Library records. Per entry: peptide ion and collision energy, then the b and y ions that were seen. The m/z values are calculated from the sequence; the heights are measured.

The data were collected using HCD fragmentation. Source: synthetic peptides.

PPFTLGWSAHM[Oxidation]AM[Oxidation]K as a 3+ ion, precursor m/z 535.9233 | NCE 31
BEGIN PEAKS
147.113/94% (y1)
195.113/12% (b2)
294.148/12% (y2)
325.143/61% (y5++)
342.181/10% (b3)
365.185/29% (y3)
404.178/33% (y7++)
443.229/29% (b4)
497.218/14% (y8++)
512.221/49% (y4)
525.728/37% (y9++)
547.775/27% (b10++)
556.313/14% (b5)
582.270/39% (y10++)
613.334/63% (b6)
621.292/41% (b11++)
632.794/86% (y11++)
649.280/69% (y5)
656.811/51% (b12++)
706.328/67% (y12++)
720.317/29% (y6)
730.328/33% (b13++)
754.855/100% (y13++)
799.414/31% (b7)
807.349/51% (y7)
886.446/37% (b8)
957.483/29% (b9)
993.428/10% (y8)
1050.450/41% (y9)
END PEAKS

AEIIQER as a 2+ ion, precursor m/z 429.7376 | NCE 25
BEGIN PEAKS
175.119/4% (y1)
201.087/62% (b2)
273.156/3% (y4++)
304.162/7% (y2)
314.171/17% (b3)
329.698/13% (y5++)
427.255/2% (b4)
432.220/45% (y3)
545.304/77% (y4)
658.388/100% (y5)
787.431/4% (y6)
END PEAKS

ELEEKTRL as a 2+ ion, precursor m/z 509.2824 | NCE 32
BEGIN PEAKS
132.102/8% (y1)
243.134/26% (b2)
288.203/8% (y2)
323.698/4% (y5++)
372.177/6% (b3)
388.219/20% (y6++)
389.251/35% (y3)
443.735/52% (b7++)
444.761/32% (y7++)
517.346/48% (y4)
646.388/75% (y5)
775.431/100% (y6)
888.515/4% (y7)
END PEAKS

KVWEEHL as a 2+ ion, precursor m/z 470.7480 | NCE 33
BEGIN PEAKS
132.102/4% (y1)
228.171/12% (b2)
269.161/100% (y2)
398.203/38% (y3)
405.201/12% (b6++)
414.250/2% (b3)
527.246/25% (y4)
543.293/4% (b4)
672.335/13% (b5)
713.325/96% (y5)
809.394/8% (b6)
812.394/38% (y6)
END PEAKS